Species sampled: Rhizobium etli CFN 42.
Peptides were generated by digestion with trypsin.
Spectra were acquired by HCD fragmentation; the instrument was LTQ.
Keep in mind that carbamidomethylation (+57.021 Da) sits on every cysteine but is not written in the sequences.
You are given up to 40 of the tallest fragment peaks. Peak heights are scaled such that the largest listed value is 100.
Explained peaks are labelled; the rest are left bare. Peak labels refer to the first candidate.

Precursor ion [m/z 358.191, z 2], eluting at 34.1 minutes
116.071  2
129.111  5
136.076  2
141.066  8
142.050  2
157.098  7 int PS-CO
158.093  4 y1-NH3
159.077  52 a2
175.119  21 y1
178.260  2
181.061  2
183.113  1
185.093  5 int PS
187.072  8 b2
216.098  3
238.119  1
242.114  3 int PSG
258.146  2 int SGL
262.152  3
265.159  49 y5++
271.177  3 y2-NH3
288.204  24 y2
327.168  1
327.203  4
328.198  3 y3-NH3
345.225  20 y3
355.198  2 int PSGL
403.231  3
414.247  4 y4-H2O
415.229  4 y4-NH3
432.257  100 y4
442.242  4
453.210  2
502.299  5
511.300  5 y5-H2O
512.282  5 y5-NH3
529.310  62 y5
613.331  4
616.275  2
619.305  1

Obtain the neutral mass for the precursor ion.
714.367 Da [(m/z − 1.00728) × 2].

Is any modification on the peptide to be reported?
None to report.

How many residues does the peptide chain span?
7 residues long.

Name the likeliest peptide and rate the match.
DAPSGLR (very high)